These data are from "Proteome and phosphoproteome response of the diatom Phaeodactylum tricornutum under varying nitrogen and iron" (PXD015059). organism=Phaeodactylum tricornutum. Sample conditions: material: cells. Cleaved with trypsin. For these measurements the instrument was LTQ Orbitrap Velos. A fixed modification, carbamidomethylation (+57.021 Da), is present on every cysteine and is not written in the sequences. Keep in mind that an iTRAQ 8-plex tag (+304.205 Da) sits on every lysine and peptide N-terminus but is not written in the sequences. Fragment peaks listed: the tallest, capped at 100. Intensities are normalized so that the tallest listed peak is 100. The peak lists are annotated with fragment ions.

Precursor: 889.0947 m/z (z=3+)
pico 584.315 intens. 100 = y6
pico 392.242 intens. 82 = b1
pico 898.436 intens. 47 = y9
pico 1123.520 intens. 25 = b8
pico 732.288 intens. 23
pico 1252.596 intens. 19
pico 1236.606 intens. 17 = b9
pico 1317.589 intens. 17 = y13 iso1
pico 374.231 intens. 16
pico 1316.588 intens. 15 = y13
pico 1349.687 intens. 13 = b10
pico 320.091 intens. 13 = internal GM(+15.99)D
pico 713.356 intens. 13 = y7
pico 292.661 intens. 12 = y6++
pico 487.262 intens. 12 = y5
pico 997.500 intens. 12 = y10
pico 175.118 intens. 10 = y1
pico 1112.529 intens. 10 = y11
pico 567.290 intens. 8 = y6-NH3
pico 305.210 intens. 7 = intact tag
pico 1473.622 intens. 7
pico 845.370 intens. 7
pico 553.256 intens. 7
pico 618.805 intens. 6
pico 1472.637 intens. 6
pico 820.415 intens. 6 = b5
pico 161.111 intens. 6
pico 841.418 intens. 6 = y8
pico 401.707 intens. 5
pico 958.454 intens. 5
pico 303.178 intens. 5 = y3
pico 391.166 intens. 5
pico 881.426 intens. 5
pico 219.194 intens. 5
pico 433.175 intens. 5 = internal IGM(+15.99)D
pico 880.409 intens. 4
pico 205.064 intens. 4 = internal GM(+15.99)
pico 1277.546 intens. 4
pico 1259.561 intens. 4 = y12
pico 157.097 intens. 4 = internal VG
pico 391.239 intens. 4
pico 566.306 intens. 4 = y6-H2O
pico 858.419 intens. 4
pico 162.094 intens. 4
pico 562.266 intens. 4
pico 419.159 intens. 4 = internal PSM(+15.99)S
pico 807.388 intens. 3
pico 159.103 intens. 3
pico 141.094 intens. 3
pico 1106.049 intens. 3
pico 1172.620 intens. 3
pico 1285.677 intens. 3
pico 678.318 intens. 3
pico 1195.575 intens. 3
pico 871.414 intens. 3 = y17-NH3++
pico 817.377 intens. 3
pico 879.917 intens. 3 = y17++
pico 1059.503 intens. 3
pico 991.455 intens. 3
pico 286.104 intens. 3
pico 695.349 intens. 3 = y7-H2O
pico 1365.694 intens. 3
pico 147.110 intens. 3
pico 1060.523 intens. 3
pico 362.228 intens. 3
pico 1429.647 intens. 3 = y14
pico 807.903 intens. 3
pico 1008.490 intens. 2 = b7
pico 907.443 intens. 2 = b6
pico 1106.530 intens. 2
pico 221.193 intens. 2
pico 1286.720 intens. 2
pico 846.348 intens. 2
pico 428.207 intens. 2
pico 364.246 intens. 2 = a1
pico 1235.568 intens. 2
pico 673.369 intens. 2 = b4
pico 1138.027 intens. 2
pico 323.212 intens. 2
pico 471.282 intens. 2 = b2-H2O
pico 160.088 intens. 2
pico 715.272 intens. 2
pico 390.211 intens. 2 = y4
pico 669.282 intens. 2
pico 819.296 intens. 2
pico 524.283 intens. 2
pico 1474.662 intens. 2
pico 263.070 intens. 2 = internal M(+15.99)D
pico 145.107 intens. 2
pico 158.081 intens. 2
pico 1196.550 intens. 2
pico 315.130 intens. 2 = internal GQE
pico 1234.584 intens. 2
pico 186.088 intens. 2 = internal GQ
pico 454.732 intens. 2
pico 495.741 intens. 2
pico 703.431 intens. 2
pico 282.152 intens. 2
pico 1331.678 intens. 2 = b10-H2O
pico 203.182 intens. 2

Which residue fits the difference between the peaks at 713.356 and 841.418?
The residue mass of glutamine (Q) is 128.059, which matches the gap of 128.062.

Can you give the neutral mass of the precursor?
Subtract 1.00728 from the m/z and multiply the result by 3: 2664.262 Da.

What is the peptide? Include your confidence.
SPPSM(+15.99)STDLIGM(+15.99)DVGQEPPSGAR [99%]

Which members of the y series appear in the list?
y1, y3, y4, y5, y6, y7, y8, y9, y10, y11, y12, y13, y14 and y17.